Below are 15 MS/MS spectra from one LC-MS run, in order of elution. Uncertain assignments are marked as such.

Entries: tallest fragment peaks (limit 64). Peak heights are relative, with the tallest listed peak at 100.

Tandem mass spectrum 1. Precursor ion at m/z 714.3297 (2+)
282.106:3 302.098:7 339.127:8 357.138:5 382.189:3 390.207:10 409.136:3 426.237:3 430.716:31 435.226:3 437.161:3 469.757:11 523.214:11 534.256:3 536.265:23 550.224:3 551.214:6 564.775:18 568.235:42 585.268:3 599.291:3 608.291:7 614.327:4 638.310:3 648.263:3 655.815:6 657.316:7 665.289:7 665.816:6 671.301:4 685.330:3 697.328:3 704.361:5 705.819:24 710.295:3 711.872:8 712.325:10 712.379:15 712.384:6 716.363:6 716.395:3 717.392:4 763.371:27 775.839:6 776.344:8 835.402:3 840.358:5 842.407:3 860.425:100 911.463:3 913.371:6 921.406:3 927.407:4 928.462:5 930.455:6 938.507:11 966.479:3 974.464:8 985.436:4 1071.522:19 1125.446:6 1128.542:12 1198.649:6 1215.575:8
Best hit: DPSGPNPPFEGSGR[Methyl] [0.70]; alternatively DPSGPNPPFE[Methyl]GSGR [0.15]
The site of the modification is ambiguous.
Peak assignments, assuming the first: b3-H2O at 282.106 | b4-H2O at 339.127 | b4 at 357.138 | y7^2 at 382.189 | y4 at 390.207 | y8^2 at 430.716 | y10^2 at 536.265 | b6-H2O at 550.224 | b6-NH3 at 551.214 | y11^2 at 564.775 | b6 at 568.235 | y12^2 at 608.291 | b7-NH3 at 648.263 | b7 at 665.289 | precursor-NH3^2 at 705.819 | y7 at 763.371 | y8-H2O at 842.407 | y8 at 860.425 | y9 at 974.464 | y10 at 1071.522 | y11 at 1128.542 | y12 at 1215.575

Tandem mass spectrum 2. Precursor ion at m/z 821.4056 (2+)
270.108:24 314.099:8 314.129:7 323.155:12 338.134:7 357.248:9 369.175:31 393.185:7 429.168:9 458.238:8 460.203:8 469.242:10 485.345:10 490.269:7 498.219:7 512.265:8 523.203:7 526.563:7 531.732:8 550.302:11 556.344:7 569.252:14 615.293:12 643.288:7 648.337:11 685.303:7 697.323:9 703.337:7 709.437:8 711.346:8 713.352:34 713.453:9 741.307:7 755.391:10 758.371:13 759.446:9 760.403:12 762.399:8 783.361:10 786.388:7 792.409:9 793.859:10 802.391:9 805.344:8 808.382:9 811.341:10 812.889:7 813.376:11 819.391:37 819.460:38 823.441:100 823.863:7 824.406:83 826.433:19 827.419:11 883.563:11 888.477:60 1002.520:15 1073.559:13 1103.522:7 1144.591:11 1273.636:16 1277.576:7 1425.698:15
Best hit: [Delta:H(2)C(2)]-DQVEAANPGTNVSVSK [0.40]
Peak assignments: b2 at 270.108 | b3 at 369.175 | internal-PGTNV at 469.242 | b4 at 498.219 | b5 at 569.252 | precursor-NH3^2 at 812.889 | y9 at 888.477 | y10 at 1002.520 | y11 at 1073.559 | y12 at 1144.591 | y13 at 1273.636

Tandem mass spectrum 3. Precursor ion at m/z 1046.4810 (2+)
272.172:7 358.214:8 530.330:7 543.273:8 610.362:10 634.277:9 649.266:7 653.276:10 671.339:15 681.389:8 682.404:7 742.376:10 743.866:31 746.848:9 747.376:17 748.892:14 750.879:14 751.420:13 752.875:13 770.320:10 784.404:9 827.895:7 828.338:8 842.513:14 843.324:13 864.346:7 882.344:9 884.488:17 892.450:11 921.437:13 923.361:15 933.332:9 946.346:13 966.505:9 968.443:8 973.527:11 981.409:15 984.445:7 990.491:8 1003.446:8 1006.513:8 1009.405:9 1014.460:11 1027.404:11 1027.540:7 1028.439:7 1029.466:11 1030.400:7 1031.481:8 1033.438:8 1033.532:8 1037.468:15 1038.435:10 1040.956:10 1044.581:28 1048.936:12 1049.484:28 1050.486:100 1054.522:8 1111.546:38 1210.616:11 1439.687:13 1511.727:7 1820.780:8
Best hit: TSTEYAN[Deamidated]NVGPSQQDNLPR [0.50]; alternatively TSTEYANN[Deamidated]VGPSQQDNLPR [0.35]
The site of the modification is ambiguous.
Peak assignments, assuming the first: y2 at 272.172 | b6 at 653.276 | y6 at 742.376 | y14-H2O^2 at 746.848 | b8-H2O at 864.346 | b8 at 882.344 | b9 at 981.409 | precursor-H2O^2 at 1037.468 | b10 at 1038.435 | y9 at 1054.522 | y10 at 1111.546 | y11 at 1210.616 | y13 at 1439.687 | b17 at 1820.780

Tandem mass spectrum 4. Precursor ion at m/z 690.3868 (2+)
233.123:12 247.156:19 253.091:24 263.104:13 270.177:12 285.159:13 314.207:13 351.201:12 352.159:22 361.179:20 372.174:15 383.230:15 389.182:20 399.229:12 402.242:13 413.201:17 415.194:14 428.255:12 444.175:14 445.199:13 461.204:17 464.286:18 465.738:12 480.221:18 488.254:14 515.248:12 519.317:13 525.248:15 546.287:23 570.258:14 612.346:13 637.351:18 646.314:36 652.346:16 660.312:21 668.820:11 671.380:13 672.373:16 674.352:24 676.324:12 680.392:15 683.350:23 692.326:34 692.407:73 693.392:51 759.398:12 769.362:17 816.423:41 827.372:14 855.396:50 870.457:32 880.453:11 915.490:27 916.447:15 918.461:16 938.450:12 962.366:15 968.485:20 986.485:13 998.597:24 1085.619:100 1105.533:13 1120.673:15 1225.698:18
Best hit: GPPVIVGIGGPSGSGK at M+1 [0.90]
Elemental formula: C61H103N17O19
Peak assignments: b4 at 351.201 | b5 at 464.286 | y6-NH3 at 515.248 | y8 at 646.314 | y9 at 759.398 | y10 at 816.423 | y11 at 915.490

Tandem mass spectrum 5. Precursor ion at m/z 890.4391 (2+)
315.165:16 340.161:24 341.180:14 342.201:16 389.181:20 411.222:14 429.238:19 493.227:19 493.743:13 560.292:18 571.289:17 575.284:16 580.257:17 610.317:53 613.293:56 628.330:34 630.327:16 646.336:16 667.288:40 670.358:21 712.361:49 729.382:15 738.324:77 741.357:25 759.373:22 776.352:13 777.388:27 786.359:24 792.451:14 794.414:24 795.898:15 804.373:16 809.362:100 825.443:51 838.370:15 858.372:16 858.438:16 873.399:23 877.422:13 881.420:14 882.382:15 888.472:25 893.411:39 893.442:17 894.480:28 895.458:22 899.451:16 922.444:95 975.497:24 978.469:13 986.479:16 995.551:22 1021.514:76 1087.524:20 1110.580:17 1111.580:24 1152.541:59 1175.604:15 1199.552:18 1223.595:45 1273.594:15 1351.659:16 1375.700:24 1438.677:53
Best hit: no peptide assigned

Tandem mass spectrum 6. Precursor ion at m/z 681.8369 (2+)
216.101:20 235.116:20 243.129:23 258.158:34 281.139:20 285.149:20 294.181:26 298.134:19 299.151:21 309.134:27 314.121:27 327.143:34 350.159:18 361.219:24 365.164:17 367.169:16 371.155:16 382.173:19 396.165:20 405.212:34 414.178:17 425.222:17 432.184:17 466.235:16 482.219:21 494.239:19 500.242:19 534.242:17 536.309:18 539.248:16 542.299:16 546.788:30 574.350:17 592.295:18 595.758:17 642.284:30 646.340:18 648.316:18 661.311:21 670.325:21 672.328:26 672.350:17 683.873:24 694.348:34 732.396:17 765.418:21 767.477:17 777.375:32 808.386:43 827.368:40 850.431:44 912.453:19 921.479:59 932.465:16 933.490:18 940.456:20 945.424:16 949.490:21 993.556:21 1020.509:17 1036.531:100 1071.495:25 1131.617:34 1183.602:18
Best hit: [Acetyl]-HFSVEGQLEFK [0.90]
Elemental formula: C63H91N15O19; Error: -1.7 ppm
Peak assignments: y2 at 294.181 | a2 at 299.151 | b2-H2O at 309.134 | b2 at 327.143 | b6^2 at 350.159 | b3-H2O at 396.165 | y3-H2O at 405.212 | b3 at 414.178 | y4 at 536.309 | b5 at 642.284 | b7 at 827.368 | y7 at 850.431 | a8 at 912.453 | y8-NH3 at 932.465 | b8 at 940.456 | y8 at 949.490 | y9 at 1036.531 | y10 at 1183.602

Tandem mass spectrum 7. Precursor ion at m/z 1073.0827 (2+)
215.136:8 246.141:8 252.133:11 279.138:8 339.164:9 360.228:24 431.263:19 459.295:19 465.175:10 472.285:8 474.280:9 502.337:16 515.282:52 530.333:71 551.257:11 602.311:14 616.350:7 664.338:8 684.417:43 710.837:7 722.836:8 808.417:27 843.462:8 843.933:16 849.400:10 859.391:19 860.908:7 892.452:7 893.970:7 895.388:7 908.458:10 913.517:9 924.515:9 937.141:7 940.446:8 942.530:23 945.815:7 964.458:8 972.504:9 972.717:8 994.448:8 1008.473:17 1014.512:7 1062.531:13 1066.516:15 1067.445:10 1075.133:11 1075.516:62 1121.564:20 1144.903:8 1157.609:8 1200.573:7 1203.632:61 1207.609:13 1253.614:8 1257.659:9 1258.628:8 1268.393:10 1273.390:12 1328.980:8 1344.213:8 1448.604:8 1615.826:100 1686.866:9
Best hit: VFIVAPDSLPTLFEGSPSIR [0.90]
Elemental formula: C100H157N23O29; Error: -0.4 ppm
Peak assignments: b3 at 360.228 | internal-FIVA at 431.263 | b4 at 459.295 | y4 at 472.285 | a5 at 502.337 | b5 at 530.333 | y11^2 at 602.311 | y15^2 at 808.417 | y16^2 at 843.933 | y8 at 892.452 | b9-H2O at 924.515 | b9 at 942.530 | y11 at 1203.632 | y15 at 1615.826 | y16 at 1686.866

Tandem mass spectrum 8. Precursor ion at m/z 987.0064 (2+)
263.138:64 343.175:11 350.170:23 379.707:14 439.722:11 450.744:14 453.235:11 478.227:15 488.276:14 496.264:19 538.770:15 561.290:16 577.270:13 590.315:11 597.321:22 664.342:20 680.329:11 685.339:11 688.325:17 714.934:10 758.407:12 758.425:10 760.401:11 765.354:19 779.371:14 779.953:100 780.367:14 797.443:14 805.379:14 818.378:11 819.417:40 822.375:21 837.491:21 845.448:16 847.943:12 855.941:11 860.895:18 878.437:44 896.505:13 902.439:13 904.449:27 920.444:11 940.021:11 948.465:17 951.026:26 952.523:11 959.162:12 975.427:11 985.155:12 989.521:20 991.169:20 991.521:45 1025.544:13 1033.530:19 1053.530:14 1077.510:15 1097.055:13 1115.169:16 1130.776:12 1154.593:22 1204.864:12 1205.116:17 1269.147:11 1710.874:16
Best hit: VLSPAESIVEEPATSLSPF [0.90]
Elemental formula: C89H141N19O31; Error: -3.0 ppm
Peak assignments: y2 at 263.138 | y3 at 350.170 | b6 at 597.321 | b8 at 797.443 | y8 at 819.417 | b9 at 896.505 | y9 at 948.465 | b10 at 1025.544 | y10 at 1077.510 | b11 at 1154.593 | b17 at 1710.874

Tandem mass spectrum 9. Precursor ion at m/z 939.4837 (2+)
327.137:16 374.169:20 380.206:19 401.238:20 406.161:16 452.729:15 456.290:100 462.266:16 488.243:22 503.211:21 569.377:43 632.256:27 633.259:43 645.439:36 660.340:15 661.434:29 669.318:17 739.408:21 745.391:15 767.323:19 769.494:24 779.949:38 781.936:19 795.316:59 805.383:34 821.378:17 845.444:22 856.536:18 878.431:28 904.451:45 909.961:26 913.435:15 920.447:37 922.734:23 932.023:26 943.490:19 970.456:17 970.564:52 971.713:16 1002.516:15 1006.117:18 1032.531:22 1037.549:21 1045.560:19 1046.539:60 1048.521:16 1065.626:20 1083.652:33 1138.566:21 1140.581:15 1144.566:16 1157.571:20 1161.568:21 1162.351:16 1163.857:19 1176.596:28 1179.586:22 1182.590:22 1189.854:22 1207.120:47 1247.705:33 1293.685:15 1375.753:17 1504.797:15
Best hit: [Delta:H(2)C(2)]-EAFEEYINSTVLPALR [0.90]
Error: -2.3 ppm
Peak assignments: b3 at 374.169 | internal-STVL at 401.238 | internal-FEE at 406.161 | y4 at 456.290 | b4 at 503.211 | y5 at 569.377 | b5 at 632.256 | a6 at 767.323 | y7 at 769.494 | b6 at 795.316 | y8 at 856.536 | y9 at 970.564 | y10-H2O at 1065.626 | y10 at 1083.652 | y12 at 1375.753 | y13 at 1504.797

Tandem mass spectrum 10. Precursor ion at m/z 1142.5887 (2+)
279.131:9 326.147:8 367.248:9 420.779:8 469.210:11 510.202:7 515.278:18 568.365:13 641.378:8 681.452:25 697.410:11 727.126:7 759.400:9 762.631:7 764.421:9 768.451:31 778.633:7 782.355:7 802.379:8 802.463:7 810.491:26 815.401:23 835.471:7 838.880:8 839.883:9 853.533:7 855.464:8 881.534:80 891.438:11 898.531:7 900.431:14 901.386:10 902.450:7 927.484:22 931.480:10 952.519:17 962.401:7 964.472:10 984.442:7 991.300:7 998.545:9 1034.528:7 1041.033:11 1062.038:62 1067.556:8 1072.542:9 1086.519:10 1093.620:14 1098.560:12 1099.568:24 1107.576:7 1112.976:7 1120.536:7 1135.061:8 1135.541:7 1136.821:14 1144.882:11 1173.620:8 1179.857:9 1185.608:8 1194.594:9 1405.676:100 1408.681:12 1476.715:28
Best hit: AVSMDLLNEVLPSVFYVMQK at M+1 [0.30]; alternatively EKPTEETVGKSSRSPSPSGVPK [0.10]
Different peptides fit this precursor.
Peak assignments, assuming the first: y6 at 815.401 | b10 at 1072.542 | y9 at 1098.560 | y9 13C at 1099.568 | b11 at 1185.608

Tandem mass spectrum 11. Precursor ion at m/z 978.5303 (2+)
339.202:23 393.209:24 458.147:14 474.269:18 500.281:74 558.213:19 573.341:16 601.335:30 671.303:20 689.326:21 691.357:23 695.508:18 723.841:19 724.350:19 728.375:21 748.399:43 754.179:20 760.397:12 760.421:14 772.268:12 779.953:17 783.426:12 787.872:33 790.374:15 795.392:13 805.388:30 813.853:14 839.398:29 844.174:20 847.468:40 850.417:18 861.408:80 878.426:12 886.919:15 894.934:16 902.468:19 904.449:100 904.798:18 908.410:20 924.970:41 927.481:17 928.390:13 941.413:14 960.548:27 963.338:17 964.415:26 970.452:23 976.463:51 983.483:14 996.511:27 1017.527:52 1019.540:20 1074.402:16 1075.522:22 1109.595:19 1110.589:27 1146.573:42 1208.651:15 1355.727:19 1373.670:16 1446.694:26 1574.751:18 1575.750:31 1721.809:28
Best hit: [Delta:H(2)C(2)]-YLQGLFVLANDPVPEVR [0.40]
Peak assignments: y4 at 500.281 | a5 at 573.341 | b5 at 601.335 | b6 at 748.399 | b7 at 847.468 | b8 at 960.548 | y9 at 996.511 | y10 at 1109.595 | y11 at 1208.651 | y12 at 1355.727

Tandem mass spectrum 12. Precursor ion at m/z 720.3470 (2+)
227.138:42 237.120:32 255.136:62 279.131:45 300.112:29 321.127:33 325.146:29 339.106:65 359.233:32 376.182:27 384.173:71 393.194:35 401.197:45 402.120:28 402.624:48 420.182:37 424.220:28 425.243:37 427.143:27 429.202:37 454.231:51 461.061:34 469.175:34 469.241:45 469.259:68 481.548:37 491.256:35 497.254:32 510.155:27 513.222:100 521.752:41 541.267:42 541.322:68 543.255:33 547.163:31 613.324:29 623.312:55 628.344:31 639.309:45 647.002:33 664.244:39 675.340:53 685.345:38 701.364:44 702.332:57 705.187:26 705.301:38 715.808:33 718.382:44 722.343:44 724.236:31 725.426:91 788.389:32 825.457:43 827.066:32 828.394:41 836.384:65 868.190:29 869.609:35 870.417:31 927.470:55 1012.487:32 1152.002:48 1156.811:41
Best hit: [Delta:H(2)C(2)]-LDEEVLMDFFR [0.85]
Error: -0.6 ppm
Peak assignments: a2 at 227.138 | b2-H2O at 237.120 | b2 at 255.136 | b3 at 384.173 | y3 at 469.259 | b4 at 513.222 | y6 at 828.394 | y7 at 927.470

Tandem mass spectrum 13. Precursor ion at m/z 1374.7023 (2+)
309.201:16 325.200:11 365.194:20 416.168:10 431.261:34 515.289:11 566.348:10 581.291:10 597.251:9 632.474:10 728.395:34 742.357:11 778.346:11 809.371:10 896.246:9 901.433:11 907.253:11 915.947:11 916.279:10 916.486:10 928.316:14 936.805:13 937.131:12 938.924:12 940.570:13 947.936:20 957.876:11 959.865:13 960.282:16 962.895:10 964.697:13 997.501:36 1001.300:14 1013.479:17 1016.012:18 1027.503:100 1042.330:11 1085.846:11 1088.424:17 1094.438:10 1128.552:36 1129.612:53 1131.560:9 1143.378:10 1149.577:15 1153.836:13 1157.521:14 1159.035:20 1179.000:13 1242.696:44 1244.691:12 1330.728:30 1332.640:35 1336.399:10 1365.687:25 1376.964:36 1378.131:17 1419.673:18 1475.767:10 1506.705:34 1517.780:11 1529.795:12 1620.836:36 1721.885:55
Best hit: [Delta:H(2)C(2)]-VVDLLYDTAIISSGFTPDSPAELGNK [0.35]
Peak assignments: y4 at 431.261 | internal-PDSPAE at 597.251 | y7 at 728.395 | y10 at 1027.503 | y11 at 1128.552 | b10 at 1129.612 | b11 at 1242.696 | y13 at 1332.640 | precursor-H2O^2 at 1365.687 | y14 at 1419.673 | y15 at 1506.705 | b15 at 1620.836 | b16 at 1721.885

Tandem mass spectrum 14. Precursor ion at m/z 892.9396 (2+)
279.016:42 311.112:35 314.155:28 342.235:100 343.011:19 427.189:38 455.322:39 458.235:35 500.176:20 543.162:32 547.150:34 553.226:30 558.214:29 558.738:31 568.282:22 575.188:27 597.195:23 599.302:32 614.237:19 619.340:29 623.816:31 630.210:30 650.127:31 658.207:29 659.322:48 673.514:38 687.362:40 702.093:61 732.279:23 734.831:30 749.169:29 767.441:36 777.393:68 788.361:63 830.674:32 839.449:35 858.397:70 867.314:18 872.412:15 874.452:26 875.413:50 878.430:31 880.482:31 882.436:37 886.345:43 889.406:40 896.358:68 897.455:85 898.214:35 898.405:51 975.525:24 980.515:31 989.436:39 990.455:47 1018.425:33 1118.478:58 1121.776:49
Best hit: [Delta:H(2)C(2)]-VGGFAAEEAMEDPIPIL [0.30]
Peak assignments: y3 at 342.235 | y4 at 455.322 | b5 at 458.235 | b9 at 858.397 | y9-H2O at 980.515 | b10 at 989.436 | b11 at 1118.478

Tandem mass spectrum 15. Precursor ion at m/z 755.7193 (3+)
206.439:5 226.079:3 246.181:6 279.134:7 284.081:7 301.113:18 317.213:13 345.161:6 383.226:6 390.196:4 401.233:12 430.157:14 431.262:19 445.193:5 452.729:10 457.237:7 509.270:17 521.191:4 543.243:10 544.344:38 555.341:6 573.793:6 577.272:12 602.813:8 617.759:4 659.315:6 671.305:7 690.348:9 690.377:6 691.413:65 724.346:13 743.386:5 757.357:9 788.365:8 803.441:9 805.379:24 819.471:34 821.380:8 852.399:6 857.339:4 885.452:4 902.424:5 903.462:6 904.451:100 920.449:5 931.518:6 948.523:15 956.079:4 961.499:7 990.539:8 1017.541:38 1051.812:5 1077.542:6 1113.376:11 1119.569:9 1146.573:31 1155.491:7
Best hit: unassigned

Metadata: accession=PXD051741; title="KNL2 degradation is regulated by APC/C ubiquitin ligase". Material from Arabidopsis thaliana was analysed. Sample conditions: extract: IgG bead affinity purification, in-gel tryptic digest. Digested with trypsin. The instrument in this experiment was maXis.